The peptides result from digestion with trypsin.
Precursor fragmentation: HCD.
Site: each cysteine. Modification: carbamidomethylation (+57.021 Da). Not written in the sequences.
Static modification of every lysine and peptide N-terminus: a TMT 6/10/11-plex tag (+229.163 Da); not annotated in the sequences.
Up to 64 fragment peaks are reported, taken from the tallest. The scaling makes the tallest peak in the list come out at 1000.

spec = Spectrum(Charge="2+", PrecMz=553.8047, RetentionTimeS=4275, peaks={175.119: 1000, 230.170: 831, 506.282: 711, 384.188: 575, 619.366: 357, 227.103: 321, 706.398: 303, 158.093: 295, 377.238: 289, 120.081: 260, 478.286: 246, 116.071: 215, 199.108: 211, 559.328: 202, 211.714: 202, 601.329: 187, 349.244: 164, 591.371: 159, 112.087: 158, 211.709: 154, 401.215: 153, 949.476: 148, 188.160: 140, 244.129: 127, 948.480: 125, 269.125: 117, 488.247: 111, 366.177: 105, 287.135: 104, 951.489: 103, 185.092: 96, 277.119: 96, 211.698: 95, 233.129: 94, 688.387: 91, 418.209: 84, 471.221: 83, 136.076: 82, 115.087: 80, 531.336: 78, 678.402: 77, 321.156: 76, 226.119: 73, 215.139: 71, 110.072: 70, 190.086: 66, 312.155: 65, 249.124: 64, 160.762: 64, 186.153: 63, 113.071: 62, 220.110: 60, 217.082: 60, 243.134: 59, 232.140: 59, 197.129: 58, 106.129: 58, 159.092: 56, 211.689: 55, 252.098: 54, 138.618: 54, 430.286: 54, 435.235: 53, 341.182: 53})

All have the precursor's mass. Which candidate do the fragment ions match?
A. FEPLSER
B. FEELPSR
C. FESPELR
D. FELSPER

Which one? D, FELSPER.

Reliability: secure, 99%
Ion assignments: imm R-NH3 at 112.087 | imm F at 120.081 | y1-NH3 at 158.093 | y1 at 175.119 | int SP at 185.092 | int PE-CO at 199.108 | int EL-CO at 215.139 | int PE at 227.103 | whole tag at 230.170 | int EL at 243.134 | y2-NH3 at 287.135 | a1 at 349.244 | b1 at 377.238 | y3-NH3 at 384.188 | y3 at 401.215 | y4-NH3 at 471.221 | a2 at 478.286 | y4 at 488.247 | b2 at 506.282 | a3 at 591.371 | y5 at 601.329 | b3 at 619.366 | a4 at 678.402 | b4-H2O at 688.387 | b4 at 706.398